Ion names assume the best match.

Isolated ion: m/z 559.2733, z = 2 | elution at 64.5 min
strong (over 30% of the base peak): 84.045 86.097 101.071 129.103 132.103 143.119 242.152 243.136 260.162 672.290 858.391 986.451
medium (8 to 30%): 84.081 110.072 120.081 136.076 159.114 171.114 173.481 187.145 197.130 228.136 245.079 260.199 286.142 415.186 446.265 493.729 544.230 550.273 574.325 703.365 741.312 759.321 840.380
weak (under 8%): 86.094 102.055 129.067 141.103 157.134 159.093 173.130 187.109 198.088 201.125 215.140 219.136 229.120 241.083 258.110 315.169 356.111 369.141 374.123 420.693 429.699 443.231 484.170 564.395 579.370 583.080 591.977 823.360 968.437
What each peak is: y1 +L 132.10 | y2 +Q 260.16 | y4 +SV 446.27 | y5 +Q 574.33 | y6 +E 703.37 | b2 +GL 171.11 | b3 +D 286.14 | b4 +E 415.19 | b5 +E 544.23 | b6 +Q 672.29 | b7 +S 759.32 | b8 +V 858.39 | b9 +Q 986.45 | y2-H2O 242.15 | y2-NH3 243.14 | b7-H2O 741.31 | b8-H2O 840.38 | b9-H2O 968.44 | a2 143.12 | precursor-H2O 2+ 550.27 | SV-CO internal 159.11 | SV internal 187.11 | LD-CO internal 201.13 | VQ internal 228.14 | LD internal 229.12 | DE internal 245.08 | EQ internal 258.11 | QSV internal 315.17 | DEE-H2O internal 356.11 | DEE internal 374.12 | QSVQ internal 443.23 | Imm-E-H2O 84.05 | Imm-L/I 86.10 | Imm-Q 101.07 | Imm-E 102.06
Interpretation: GLDEEQSVQL
Reliability: 99%
Modifications: none
Elemental formula: C46H76N12O20
Intensity explained: 73%
Cleavages seen: 8 of 9
Protein: Nucleoporin NUP188 (NUP188, Q5SRE5)
Position in protein: 83-92
Order not fixed by the main ion series: G1-L2

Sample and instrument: Sample origin: Homo sapiens. Recorded for this sample: run type: fraction series; strain: SK-N-MC expressing HLA-A*02:01; material: cells; health: Ewing sarcoma; treatment: interferon gamma; dose: 100 IU/mL; time: 24 h; extract: HLA class I peptides (bb7.2 immunoprecipitation); fraction: 6. No protease was used to prepare these peptides. Recorded with HCD fragmentation (instrument: Orbitrap Fusion).